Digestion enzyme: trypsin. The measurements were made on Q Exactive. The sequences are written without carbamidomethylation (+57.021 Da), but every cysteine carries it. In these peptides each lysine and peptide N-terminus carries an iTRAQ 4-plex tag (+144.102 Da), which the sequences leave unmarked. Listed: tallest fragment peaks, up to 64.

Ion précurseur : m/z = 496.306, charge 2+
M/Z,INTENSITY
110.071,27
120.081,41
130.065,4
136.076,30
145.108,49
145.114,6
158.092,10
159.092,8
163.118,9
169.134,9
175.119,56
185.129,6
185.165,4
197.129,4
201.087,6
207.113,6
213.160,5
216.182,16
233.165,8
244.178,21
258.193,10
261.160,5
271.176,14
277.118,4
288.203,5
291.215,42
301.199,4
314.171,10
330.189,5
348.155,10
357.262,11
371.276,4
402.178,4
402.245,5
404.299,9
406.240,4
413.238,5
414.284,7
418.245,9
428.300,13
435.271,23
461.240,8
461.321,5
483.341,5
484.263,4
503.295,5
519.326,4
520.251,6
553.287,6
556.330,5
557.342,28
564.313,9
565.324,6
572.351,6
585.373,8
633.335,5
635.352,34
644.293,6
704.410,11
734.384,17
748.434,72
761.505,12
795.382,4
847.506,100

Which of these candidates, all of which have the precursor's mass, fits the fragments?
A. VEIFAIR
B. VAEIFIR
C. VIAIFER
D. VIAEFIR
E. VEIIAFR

D

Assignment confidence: 0.99
Fragment assignments: 120.081 is imm F, 145.108 is whole tag, 158.092 is y1-NH3, 175.119 is y1, 185.129 is int. IA, 201.087 is int. AE, 216.182 is a1, 233.165 is int. FI-CO, 244.178 is b1, 261.160 is int. FI, 271.176 is y2-NH3, 277.118 is int. EF, 288.203 is y2, 314.171 is int. IAE, 348.155 is int. AEF, 357.262 is b2, 418.245 is y3-NH3, 428.300 is b3, 435.271 is y3, 461.240 is int. IAEF, 557.342 is b4, 564.313 is y4, 635.352 is y5, 704.410 is b5, 748.434 is y6